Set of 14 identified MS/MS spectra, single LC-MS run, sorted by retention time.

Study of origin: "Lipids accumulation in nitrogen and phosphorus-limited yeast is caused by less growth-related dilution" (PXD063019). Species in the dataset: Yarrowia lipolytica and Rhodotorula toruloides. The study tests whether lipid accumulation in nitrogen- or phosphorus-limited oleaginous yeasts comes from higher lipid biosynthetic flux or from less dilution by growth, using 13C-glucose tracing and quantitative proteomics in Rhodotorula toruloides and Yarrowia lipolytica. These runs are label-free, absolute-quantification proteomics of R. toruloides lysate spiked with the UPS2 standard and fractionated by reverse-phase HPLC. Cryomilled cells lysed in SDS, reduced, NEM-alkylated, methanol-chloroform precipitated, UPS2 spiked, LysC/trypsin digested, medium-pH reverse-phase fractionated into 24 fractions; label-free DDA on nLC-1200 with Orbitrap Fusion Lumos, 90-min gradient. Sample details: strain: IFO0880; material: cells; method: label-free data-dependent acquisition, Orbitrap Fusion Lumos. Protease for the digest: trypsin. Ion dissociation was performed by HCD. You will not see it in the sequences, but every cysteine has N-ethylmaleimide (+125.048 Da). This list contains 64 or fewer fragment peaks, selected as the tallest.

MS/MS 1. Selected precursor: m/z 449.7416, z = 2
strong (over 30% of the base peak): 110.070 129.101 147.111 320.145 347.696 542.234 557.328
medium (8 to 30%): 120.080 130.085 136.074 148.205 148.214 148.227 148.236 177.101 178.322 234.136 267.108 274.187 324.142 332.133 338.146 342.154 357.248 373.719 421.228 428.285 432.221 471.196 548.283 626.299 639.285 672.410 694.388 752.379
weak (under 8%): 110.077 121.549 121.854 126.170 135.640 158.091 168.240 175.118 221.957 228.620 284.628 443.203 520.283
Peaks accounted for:
147.111: y(1) +K
357.248: y(3) +PI
428.285: y(4) +A
557.328: y(5) +E
694.388: y(6) +H
347.696: y(6)++
421.228: y(7)++ +F
342.154: b(3) +GFH
471.196: b(4) +E
542.234: b(5) +A
639.285: b(6) +P
320.145: b(6)++
752.379: b(7) +I
129.101: y(1)-H2O
130.085: y(1)-NH3
324.142: b(3)-H2O
177.101: a(2)
443.203: a(4)
267.108: internal-HE
338.146: internal-HEA
110.070: imm H
120.080: imm F
Plausible peptides:
* GFHEAPIK (0.99)
Monoisotopic mass: 897.4709 Da
Error: -2.5 ppm
Backbone bonds with an ion: 7 of 7
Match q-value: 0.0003
Order not fixed by the main ion series: none

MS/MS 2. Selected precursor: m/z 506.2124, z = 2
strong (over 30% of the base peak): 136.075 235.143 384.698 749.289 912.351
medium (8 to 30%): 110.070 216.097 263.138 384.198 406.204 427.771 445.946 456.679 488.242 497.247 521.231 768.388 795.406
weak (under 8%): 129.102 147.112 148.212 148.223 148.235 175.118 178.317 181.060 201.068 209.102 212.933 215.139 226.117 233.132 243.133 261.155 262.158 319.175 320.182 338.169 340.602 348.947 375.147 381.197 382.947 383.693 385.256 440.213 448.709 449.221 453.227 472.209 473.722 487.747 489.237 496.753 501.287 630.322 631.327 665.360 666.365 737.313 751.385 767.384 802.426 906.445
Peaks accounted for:
175.118: y(1) +R
406.204: y(4) +GSS
521.231: y(5) +D
749.289: y(6) +C
375.147: y(6)++
912.351: y(7) +Y
456.679: y(7)++
263.138: b(2) +VY
235.143: a(2)
136.075: imm Y
Plausible peptides:
* VYCDGSSR (0.99)
Monoisotopic mass: 1010.4127 Da
Error: -2.5 ppm
Backbone bonds with an ion: 5 of 7
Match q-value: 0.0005
Order not fixed by the main ion series: G5-S7

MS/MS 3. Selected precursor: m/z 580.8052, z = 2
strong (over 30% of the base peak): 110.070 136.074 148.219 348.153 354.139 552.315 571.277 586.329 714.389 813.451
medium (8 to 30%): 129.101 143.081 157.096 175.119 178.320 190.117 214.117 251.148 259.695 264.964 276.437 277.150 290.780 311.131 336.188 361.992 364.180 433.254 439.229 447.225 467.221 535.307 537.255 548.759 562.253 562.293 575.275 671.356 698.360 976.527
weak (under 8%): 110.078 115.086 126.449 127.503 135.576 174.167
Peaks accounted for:
175.119: y(1) +R
586.329: y(5)
714.389: y(6) +Q
813.451: y(7) +V
976.527: y(8) +Y
348.153: b(3) +SPY
447.225: b(4) +V
575.275: b(5) +Q
157.096: a(2)
136.074: imm Y
Plausible peptides:
* SPYVQPSVQR (0.99)
Monoisotopic mass: 1159.5986 Da
Error: -2.3 ppm
Backbone bonds with an ion: 5 of 9
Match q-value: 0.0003
Order not fixed by the main ion series: S1-P2, P6-Q9

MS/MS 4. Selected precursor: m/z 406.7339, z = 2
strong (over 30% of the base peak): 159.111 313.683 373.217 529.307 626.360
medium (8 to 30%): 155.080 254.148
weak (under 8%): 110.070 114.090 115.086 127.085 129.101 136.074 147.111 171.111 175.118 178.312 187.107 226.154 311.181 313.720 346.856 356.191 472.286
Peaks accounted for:
175.118: y(1) +R
373.217: y(3) +PT
472.286: y(4) +V
529.307: y(5) +G
626.360: y(6) +P
313.683: y(6)++
187.107: b(2) +SV
356.191: y(3)-NH3
159.111: a(2)
127.085: internal-PG-CO
155.080: internal-PG
254.148: internal-VPG
Plausible peptides:
* SVPGVPTR (0.99)
Monoisotopic mass: 811.4552 Da
Error: -2.4 ppm
Backbone bonds with an ion: 5 of 7
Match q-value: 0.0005
Order not fixed by the main ion series: S1-V2, P6-T7

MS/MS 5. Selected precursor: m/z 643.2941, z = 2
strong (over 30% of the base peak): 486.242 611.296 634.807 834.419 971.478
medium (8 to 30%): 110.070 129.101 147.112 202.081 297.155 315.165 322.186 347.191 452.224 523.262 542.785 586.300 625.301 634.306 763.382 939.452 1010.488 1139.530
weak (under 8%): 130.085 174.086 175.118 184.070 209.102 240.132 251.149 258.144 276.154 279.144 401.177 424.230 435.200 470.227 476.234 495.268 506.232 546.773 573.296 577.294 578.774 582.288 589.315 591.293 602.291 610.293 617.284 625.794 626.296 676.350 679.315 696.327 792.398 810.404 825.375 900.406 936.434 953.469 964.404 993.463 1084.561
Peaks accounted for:
175.118: y(1) +R
322.186: y(2) +F
578.774: y(9)++
401.177: b(3) +ERD
964.404: b(8)
936.434: y(8)-CH4SO
546.773: y(9)-CH4SO++
900.406: b(8)-CH4SO
611.296: p-CH4SO++
Plausible peptides:
* ERDSIM[Oxidation]SEFR (0.90)
Monoisotopic mass: 1284.5769 Da
Error: -2.5 ppm
Backbone bonds with an ion: 4 of 9
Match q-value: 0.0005
Order not fixed by the main ion series: R2-D3, S4-E8

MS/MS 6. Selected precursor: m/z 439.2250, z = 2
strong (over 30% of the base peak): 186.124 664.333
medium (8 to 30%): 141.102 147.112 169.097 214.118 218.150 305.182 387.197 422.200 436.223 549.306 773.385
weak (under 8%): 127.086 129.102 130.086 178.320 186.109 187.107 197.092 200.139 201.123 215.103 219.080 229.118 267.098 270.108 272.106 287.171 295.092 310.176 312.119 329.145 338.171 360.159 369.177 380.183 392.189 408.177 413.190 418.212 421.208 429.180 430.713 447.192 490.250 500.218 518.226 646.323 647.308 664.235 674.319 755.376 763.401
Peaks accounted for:
147.112: y(1) +K
218.150: y(2) +A
305.182: y(3) +S
436.223: y(4) +M
549.306: y(5) +I
664.333: y(6) +D
763.401: y(7) +V
214.118: b(2) +NV
329.145: b(3) +D
129.102: y(1)-H2O
130.086: y(1)-NH3
200.139: y(2)-H2O
201.123: y(2)-NH3
287.171: y(3)-H2O
418.212: y(4)-H2O
646.323: y(6)-H2O
647.308: y(6)-NH3
197.092: b(2)-NH3
312.119: b(3)-NH3
186.124: a(2)
430.713: p-NH3++
187.107: internal-VD-CO
215.103: internal-VD
219.080: internal-MS
229.118: internal-DI
360.159: internal-DIM
447.192: internal-DIMS
Plausible peptides:
* NVDIMSAK (0.99)
Monoisotopic mass: 876.4375 Da
Error: -2.3 ppm
Backbone bonds with an ion: 7 of 7
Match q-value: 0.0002
Order not fixed by the main ion series: none

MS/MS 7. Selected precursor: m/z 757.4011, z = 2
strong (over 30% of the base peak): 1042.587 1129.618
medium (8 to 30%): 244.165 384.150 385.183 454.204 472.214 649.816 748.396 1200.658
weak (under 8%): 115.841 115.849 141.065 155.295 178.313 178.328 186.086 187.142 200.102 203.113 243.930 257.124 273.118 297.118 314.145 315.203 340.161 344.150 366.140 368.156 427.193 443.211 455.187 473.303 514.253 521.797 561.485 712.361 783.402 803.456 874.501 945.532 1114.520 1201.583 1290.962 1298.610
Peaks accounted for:
473.303: y(5)
803.456: y(9)
874.501: y(10) +A
945.532: y(11) +A
1042.587: y(12) +P
521.797: y(12)++
1129.618: y(13) +S
1200.658: y(14) +A
186.086: b(3) +GGA
314.145: b(4) +Q
385.183: b(5) +A
472.214: b(6) +S
297.118: b(4)-NH3
368.156: b(5)-NH3
454.204: b(6)-H2O
455.187: b(6)-NH3
748.396: p-H2O++
200.102: internal-AQ
257.124: internal-GAQ
Plausible peptides:
* GGAQASPAATSAAAAAIK (0.90)
Monoisotopic mass: 1512.7896 Da
Error: -1.3 ppm
Backbone bonds with an ion: 8 of 17
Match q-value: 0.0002
Source protein: BY PROTMAP: gi|472585892|gb|EMS23434.1| Heat shock factor (HSF)-type transcription factor [Rhodosporidium toruloides NP11] gi|647395709|emb|CDR37350.1| RHTO0S02e13784g1_1 [Rhodosporidium toruloides] (FGENESH: predicted gene_5.91, A0A0K3CDQ5)
Residues: 889-906
Order not fixed by the main ion series: G1-A3, T10-A13, A14-K18

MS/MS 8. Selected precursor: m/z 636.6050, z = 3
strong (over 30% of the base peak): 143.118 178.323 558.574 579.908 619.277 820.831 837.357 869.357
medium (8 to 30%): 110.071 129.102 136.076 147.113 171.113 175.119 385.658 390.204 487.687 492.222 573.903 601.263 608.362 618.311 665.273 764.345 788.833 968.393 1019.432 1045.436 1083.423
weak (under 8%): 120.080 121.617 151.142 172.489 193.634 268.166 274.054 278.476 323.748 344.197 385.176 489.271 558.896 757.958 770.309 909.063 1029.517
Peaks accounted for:
175.119: y(1) +R
665.273: y(4) +DCF
764.345: y(5) +V
968.393: y(7) +GM[Oxidation]
1083.423: y(8) +D
820.831: y(13)++
869.357: y(14)++ +P
579.908: y(14)+++
171.113: b(2) +AV
268.166: b(3) +P
1019.432: y(8)-CH4SO
788.833: y(13)-CH4SO++
837.357: y(14)-CH4SO++
143.118: a(2)
492.222: internal-PGAEH
110.071: imm H
120.080: imm F
136.076: imm Y
Plausible peptides:
* AVPGAEHYDGM[Oxidation]VDCFR (0.90)
Monoisotopic mass: 1906.7978 Da
Error: -2.4 ppm
Backbone bonds with an ion: 7 of 15
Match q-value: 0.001
Order not fixed by the main ion series: A1-V2, G4-Y8, G10-M11, D13-F15

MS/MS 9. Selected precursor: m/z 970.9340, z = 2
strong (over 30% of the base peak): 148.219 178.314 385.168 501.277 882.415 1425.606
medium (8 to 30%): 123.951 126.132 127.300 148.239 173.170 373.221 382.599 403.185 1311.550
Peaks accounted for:
373.221: y(3) +TPR
501.277: y(5) +GA
882.415: y(8) +SMY
1311.550: y(12)
1425.606: y(13) +N
403.185: b(4)
385.168: b(4)-H2O
Plausible peptides:
* DSLSINDENASMYGATPR (0.90)
Monoisotopic mass: 1939.8582 Da
Error: -2.4 ppm
Backbone bonds with an ion: 6 of 17
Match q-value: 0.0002
Order not fixed by the main ion series: D1-S4, D7-A10, S11-Y13, G14-A15, T16-R18

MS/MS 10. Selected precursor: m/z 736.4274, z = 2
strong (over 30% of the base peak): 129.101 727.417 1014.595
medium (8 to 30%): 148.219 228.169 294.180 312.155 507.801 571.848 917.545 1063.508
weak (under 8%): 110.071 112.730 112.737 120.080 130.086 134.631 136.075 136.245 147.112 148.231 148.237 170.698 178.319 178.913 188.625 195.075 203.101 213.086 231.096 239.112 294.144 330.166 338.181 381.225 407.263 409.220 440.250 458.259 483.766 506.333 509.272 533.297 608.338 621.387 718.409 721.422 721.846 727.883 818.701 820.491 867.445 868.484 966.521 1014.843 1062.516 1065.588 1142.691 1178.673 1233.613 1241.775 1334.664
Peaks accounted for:
147.112: y(1) +K
294.180: y(2) +F
407.263: y(3) +L
506.333: y(4) +V
820.491: y(7) +SQV
917.545: y(8) +P
1014.595: y(9) +P
507.801: y(9)++
1142.691: y(10) +K
571.848: y(10)++
621.387: y(11)++ +V
231.096: b(2) +ET
330.166: b(3) +V
458.259: b(4) +K
867.445: b(8)
966.521: b(9) +V
483.766: b(9)++
1065.588: b(10) +V
533.297: b(10)++
1178.673: b(11) +L
129.101: y(1)-H2O
130.086: y(1)-NH3
213.086: b(2)-H2O
312.155: b(3)-H2O
440.250: b(4)-H2O
203.101: a(2)
727.417: p-H2O++
228.169: internal-VK
509.272: internal-PPSQV
608.338: internal-PPSQVV
120.080: imm F
Plausible peptides:
* ETVKPPSQVVLFK (0.99)
Monoisotopic mass: 1470.8446 Da
Error: -3.0 ppm
Backbone bonds with an ion: 10 of 12
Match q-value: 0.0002
Order not fixed by the main ion series: E1-T2, S7-Q8

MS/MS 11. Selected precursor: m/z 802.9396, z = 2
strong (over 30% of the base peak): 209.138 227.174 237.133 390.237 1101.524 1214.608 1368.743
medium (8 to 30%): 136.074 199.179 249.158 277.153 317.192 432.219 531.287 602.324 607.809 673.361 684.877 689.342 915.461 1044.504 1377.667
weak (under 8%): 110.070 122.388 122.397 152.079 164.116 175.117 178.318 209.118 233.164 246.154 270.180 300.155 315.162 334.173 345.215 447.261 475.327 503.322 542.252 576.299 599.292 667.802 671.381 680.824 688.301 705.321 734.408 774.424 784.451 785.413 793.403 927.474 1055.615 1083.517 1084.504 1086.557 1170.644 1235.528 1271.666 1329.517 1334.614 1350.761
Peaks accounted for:
175.117: y(1) +R
671.381: y(7)
1055.615: y(11)
1170.644: y(12) +D
1368.743: y(14) +PT
684.877: y(14)++
734.408: y(15)++ +V
237.133: b(2) +HV
209.138: a(2)
110.070: imm H
Plausible peptides:
* HVPTDGTILGPAALSR (0.90)
Monoisotopic mass: 1603.8682 Da
Error: -2.2 ppm
Backbone bonds with an ion: 6 of 15
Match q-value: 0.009
Source protein: Glutamate synthase [NADH] (FGENESH: predicted gene_8.25, A0A0K3CF34)
Residues: 195-210
Order not fixed by the main ion series: P3-T4, G6-L9, G10-S15

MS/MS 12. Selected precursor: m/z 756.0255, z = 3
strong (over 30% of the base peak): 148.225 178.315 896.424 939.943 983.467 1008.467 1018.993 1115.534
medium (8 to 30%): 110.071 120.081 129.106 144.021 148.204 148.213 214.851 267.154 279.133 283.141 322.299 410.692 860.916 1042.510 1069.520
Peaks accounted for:
1115.534: y(10)
860.916: y(16)++
896.424: y(17)++ +A
939.943: y(18)++ +S
983.467: y(19)++ +S
1018.993: y(20)++ +A
1069.520: y(21)++ +T
283.141: b(4)-H2O
110.071: imm H
120.081: imm F
Plausible peptides:
* GATASSANSGPHLGPFPMPNAER (0.90)
Monoisotopic mass: 2265.0597 Da
Error: -2.2 ppm
Backbone bonds with an ion: 7 of 22
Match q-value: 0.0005
Order not fixed by the main ion series: G1-A2, N8-L13, G14-R23

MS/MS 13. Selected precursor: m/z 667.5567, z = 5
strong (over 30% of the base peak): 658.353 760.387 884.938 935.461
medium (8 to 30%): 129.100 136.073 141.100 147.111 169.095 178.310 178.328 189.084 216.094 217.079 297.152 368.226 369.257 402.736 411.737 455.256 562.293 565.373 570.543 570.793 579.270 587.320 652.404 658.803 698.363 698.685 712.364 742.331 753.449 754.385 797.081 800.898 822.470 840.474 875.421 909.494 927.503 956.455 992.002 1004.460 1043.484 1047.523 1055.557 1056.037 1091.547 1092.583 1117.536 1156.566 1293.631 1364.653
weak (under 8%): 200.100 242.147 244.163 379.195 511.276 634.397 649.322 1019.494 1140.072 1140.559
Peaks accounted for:
147.111: y(1) +K
379.195: y(3) +TM
579.270: y(5) +EA
742.331: y(6) +Y
956.455: y(8) +TI
1043.484: y(9) +S
1156.566: y(10) +L
1293.631: y(11) +H
800.898: y(14)++ +HVA
884.938: y(16)++ +PA
935.461: y(17)++ +T
992.002: y(18)++ +L
1056.037: y(19)++ +Q
1091.547: y(20)++ +A
1140.072: y(21)++ +P
760.387: y(21)+++
369.257: b(3) +VLR
565.373: b(5) +PV
652.404: b(6) +S
753.449: b(7) +T
840.474: b(8) +S
927.503: b(9) +S
129.100: y(1)-H2O
1047.523: y(19)-NH3++
634.397: b(6)-H2O
368.226: b(7)-H2O++
822.470: b(8)-H2O
411.737: b(8)-H2O++
909.494: b(9)-H2O
455.256: b(9)-H2O++
297.152: internal-QPA
511.276: internal-PAQLT
136.073: imm Y
Plausible peptides:
* VLRPVSTSSQPAQLTPAHVAHLSTIYEATMK (0.90)
Monoisotopic mass: 3332.7551 Da
Error: -2.4 ppm
Backbone bonds with an ion: 21 of 30
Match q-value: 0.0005
Source protein: Armadillo-type fold (FGENESH: predicted gene_6.8, A0A0K3CFC4)
Residues: 589-619
Order not fixed by the main ion series: V1-R3, P4-V5, P16-A17, H18-A20, T24-I25, E27-A28, T29-M30

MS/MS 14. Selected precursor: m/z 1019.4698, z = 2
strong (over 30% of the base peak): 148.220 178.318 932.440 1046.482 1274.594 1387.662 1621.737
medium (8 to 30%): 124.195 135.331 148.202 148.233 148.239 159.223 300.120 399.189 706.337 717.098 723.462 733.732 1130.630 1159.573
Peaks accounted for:
706.337: y(6)
932.440: y(8) +PE
1046.482: y(9) +N
1159.573: y(10) +I
1274.594: y(11) +D
1387.662: y(12) +L
1621.737: y(14) +SM[Oxidation]
300.120: b(3)-H2O
399.189: b(4)-H2O
Plausible peptides:
* ETSVSM[Oxidation]LDINPEMLEEGK (0.90)
Monoisotopic mass: 2036.9282 Da
Error: -1.6 ppm
Backbone bonds with an ion: 7 of 17
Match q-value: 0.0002
Order not fixed by the main ion series: E1-V4, S5-M6, P11-E12, M13-K18